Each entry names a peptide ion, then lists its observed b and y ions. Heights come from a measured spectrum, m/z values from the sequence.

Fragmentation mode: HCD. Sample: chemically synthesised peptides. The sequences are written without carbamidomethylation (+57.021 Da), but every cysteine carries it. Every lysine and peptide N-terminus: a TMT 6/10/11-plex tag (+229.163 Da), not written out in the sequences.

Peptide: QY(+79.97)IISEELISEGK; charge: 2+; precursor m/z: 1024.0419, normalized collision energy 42
mass 358.2288 I 999 annotation b_1;
mass 376.2757 I 549 annotation y_1;
mass 433.2972 I 789 annotation y_2;
mass 562.3398 I 250 annotation y_3;
mass 601.2584 I 879 annotation b_2;
mass 649.3718 I 569 annotation y_4;
mass 714.3425 I 629 annotation b_3;
mass 762.4559 I 210 annotation y_5;
mass 827.4266 I 400 annotation b_4;
mass 875.5400 I 80 annotation y_6;
mass 914.4586 I 70 annotation b_5;
mass 1004.5825 I 70 annotation y_7;
mass 1043.5012 I 140 annotation b_6;
mass 1133.6251 I 80 annotation y_8;
mass 1172.5438 I 330 annotation b_7;
mass 1220.6571 I 170 annotation y_9;
mass 1285.6278 I 120 annotation b_8;
mass 1333.7412 I 60 annotation y_10

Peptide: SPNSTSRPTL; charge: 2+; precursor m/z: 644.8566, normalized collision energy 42
mass 233.1496 I 221 annotation y_2;
mass 317.2022 I 999 annotation b_1;
mass 330.2024 I 363 annotation y_3;
mass 480.2590 I 493 annotation b_7^2+;
mass 486.3035 I 65 annotation y_4;
mass 486.7591 I 26 annotation y_9^2+;
mass 528.2979 I 246 annotation b_3;
mass 579.3093 I 91 annotation b_9^2+;
mass 615.3300 I 298 annotation b_4;
mass 674.3832 I 65 annotation y_6;
mass 716.3776 I 208 annotation b_5;
mass 761.4152 I 143 annotation y_7;
mass 803.4097 I 169 annotation b_6;
mass 875.4581 I 117 annotation y_8;
mass 972.5109 I 649 annotation y_9

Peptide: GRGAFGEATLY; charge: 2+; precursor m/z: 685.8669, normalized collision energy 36
mass 182.0812 I 230 annotation y_1;
mass 295.1652 I 190 annotation y_2;
mass 388.2242 I 70 annotation b_6^2+;
mass 443.2928 I 60 annotation b_2;
mass 452.7455 I 839 annotation b_7^2+;
mass 488.2641 I 649 annotation b_8^2+;
mass 538.7880 I 999 annotation b_9^2+;
mass 595.3300 I 260 annotation b_10^2+;
mass 718.4198 I 40 annotation b_5;
mass 775.4412 I 70 annotation b_6;
mass 904.4838 I 519 annotation b_7;
mass 975.5209 I 270 annotation b_8;
mass 1076.5686 I 380 annotation b_9

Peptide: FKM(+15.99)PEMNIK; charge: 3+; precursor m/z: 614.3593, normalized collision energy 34
mass 367.7519 I 461 annotation b_2^2+;
mass 376.2757 I 999 annotation y_1;
mass 377.2386 I 274 annotation b_1;
mass 441.2696 I 340 annotation b_3^2+;
mass 480.7729 I 121 annotation y_6^2+;
mass 489.3598 I 384 annotation y_2;
mass 554.3173 I 406 annotation b_5^2+;
mass 603.4027 I 670 annotation y_3;
mass 619.8375 I 209 annotation b_6^2+;
mass 676.8590 I 384 annotation b_7^2+;
mass 732.9196 I 187 annotation y_8^2+;
mass 733.4010 I 263 annotation b_8^2+;
mass 734.4432 I 560 annotation y_4;
mass 960.5386 I 516 annotation y_6

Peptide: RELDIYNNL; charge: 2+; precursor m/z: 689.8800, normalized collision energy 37
mass 132.1019 I 30 annotation y_1;
mass 246.1448 I 60 annotation y_2;
mass 360.1878 I 20 annotation y_3;
mass 372.2161 I 999 annotation b_4^2+;
mass 386.2713 I 40 annotation b_1;
mass 428.7581 I 130 annotation b_5^2+;
mass 510.2898 I 150 annotation b_6^2+;
mass 515.3139 I 30 annotation b_2;
mass 567.3113 I 310 annotation b_7^2+;
mass 624.3327 I 110 annotation b_8^2+;
mass 628.3979 I 20 annotation b_3;
mass 743.4249 I 220 annotation b_4;
mass 856.5090 I 70 annotation b_5;
mass 1019.5723 I 40 annotation b_6;
mass 1133.6152 I 50 annotation b_7

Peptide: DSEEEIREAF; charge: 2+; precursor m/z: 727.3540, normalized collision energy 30
mass 166.0863 I 150 annotation y_1;
mass 237.1234 I 80 annotation y_2;
mass 345.1971 I 420 annotation b_1;
mass 432.2292 I 90 annotation b_2;
mass 522.2671 I 70 annotation y_4;
mass 544.7747 I 410 annotation b_7^2+;
mass 561.2718 I 200 annotation b_3;
mass 609.2960 I 310 annotation b_8^2+;
mass 635.3511 I 769 annotation y_5;
mass 644.8146 I 410 annotation b_9^2+;
mass 690.3144 I 360 annotation b_4;
mass 764.3937 I 180 annotation y_6;
mass 819.3569 I 999 annotation b_5;
mass 893.4363 I 130 annotation y_7;
mass 932.4410 I 220 annotation b_6;
mass 1022.4789 I 50 annotation y_8;
mass 1109.5110 I 360 annotation y_9

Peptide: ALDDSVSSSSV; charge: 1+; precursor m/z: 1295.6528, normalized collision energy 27
mass 301.2073 I 150 annotation b_1;
mass 414.2914 I 200 annotation b_2;
mass 466.2144 I 20 annotation y_5;
mass 529.3184 I 579 annotation b_3;
mass 644.3453 I 999 annotation b_4;
mass 731.3773 I 340 annotation b_5;
mass 830.4457 I 829 annotation b_6;
mass 917.4777 I 400 annotation b_7;
mass 995.4528 I 20 annotation y_10;
mass 1004.5098 I 310 annotation b_8;
mass 1091.5417 I 330 annotation b_9;
mass 1178.5739 I 300 annotation b_10

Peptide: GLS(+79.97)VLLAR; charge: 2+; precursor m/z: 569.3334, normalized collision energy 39
mass 175.1190 I 999 annotation y_1;
mass 246.1561 I 200 annotation y_2;
mass 287.1917 I 220 annotation b_1;
mass 359.2401 I 220 annotation y_3;
mass 400.2757 I 160 annotation b_2;
mass 472.3242 I 140 annotation y_4;
mass 567.2741 I 20 annotation b_3;
mass 571.3926 I 220 annotation y_5;
mass 666.3425 I 50 annotation b_4;
mass 779.4266 I 120 annotation b_5;
mass 892.5106 I 30 annotation b_6

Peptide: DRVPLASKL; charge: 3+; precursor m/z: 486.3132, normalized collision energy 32
mass 132.1019 I 87 annotation y_1;
mass 251.1528 I 825 annotation b_2^2+;
mass 300.6870 I 246 annotation b_3^2+;
mass 345.1971 I 188 annotation b_1;
mass 349.2133 I 130 annotation b_4^2+;
mass 405.7554 I 290 annotation b_5^2+;
mass 429.2865 I 203 annotation y_6^2+;
mass 441.2740 I 232 annotation b_6^2+;
mass 478.8207 I 43 annotation y_7^2+;
mass 484.7899 I 145 annotation b_7^2+;
mass 489.3598 I 203 annotation y_2;
mass 501.2982 I 101 annotation b_2;
mass 556.8713 I 261 annotation y_8^2+;
mass 576.3918 I 898 annotation y_3;
mass 600.3667 I 58 annotation b_3;
mass 647.4290 I 999 annotation y_4;
mass 760.5130 I 159 annotation y_5;
mass 810.5035 I 29 annotation b_5;
mass 857.5658 I 304 annotation y_6;
mass 881.5406 I 58 annotation b_6;
mass 956.6342 I 58 annotation y_7;
mass 968.5726 I 43 annotation b_7

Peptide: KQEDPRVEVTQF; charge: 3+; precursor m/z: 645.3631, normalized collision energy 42
mass 166.0863 I 190 annotation y_1;
mass 294.1448 I 10 annotation y_2;
mass 294.2177 I 40 annotation b_1^2+;
mass 358.2470 I 50 annotation b_2^2+;
mass 422.7683 I 100 annotation b_3^2+;
mass 480.2817 I 999 annotation b_4^2+;
mass 528.8081 I 20 annotation b_5^2+;
mass 587.4281 I 40 annotation b_1;
mass 656.3929 I 20 annotation b_7^2+;
mass 715.4867 I 10 annotation b_2;
mass 720.9142 I 10 annotation b_8^2+;
mass 844.5293 I 20 annotation b_3;
mass 959.5562 I 180 annotation b_4;
mass 975.5258 I 160 annotation y_8

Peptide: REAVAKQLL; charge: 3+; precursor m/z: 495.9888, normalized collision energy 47
mass 132.1019 I 410 annotation y_1;
mass 193.6393 I 509 annotation b_1^2+;
mass 245.1860 I 120 annotation y_2;
mass 258.1606 I 719 annotation b_2^2+;
mass 293.6791 I 529 annotation b_3^2+;
mass 343.2133 I 220 annotation b_4^2+;
mass 378.7319 I 350 annotation b_5^2+;
mass 386.2713 I 589 annotation b_1;
mass 486.3262 I 190 annotation y_7^2+;
mass 515.3139 I 230 annotation b_2;
mass 557.3608 I 999 annotation b_6^2+;
mass 586.3510 I 380 annotation b_3;
mass 621.3901 I 150 annotation b_7^2+;
mass 685.4194 I 350 annotation b_4;
mass 730.5024 I 150 annotation y_4;
mass 756.4565 I 819 annotation b_5;
mass 801.5396 I 80 annotation y_5